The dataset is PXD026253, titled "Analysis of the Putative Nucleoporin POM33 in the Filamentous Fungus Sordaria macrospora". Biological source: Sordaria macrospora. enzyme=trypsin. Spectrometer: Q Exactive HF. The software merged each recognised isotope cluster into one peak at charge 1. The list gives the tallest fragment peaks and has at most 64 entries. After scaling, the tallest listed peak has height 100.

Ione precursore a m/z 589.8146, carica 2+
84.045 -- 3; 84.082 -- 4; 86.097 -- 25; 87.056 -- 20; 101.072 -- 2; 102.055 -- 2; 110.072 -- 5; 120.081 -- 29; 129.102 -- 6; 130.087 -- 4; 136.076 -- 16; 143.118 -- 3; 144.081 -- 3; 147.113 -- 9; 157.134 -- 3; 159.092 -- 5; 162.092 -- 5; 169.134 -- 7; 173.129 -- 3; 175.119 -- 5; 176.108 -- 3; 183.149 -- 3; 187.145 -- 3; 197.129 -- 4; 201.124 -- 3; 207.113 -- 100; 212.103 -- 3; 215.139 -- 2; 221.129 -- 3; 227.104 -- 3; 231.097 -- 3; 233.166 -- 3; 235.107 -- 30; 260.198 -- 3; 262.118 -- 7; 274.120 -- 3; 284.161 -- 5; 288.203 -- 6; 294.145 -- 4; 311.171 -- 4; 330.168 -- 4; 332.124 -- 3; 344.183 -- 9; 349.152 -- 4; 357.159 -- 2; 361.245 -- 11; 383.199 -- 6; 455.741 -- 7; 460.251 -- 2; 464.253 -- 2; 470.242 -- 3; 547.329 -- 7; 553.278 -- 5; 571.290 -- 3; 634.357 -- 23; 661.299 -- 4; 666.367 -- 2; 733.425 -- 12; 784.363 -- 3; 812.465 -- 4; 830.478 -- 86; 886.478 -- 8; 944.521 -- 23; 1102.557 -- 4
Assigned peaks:
* 207.113 = a2
* 830.478 = y7
* 235.107 = b2
* 120.081 = imm F
* 86.097 = imm L/I
* 944.521 = y8
* 634.357 = y5
* 87.056 = imm N
* 733.425 = y6
* 361.245 = y3
* 147.113 = y1
* 547.329 = y4
* 169.134 = int PV-CO
* 262.118 = int FN
* 129.102 = y1-H2O
* 284.161 = int PVS
* 159.092 = imm W
* 84.082 = imm K-NH3
* 197.129 = int PV
* 311.171 = int NPV
* 130.087 = y1-NH3
* 349.152 = b3
* 812.465 = y7-H2O
* 187.145 = int TL-CO
* 212.103 = int NP
* 571.290 = int PVSWT
* 470.242 = int PVSW
* 274.120 = int SW
* 260.198 = y2
* 332.124 = b3-NH3
* 215.139 = int TL
* 464.253 = y8-NH3²⁺
What it could be:
- SFNPVSWTLK - 0.99
Modifications: none | Monoisotopic mass: 1177.6132 Da | Error: +1.3 ppm | Explained intensity: 77% | Bond coverage: 8 of 9 | Protein's organism: Sordaria macrospora | Residues the ladder does not order: S1-F2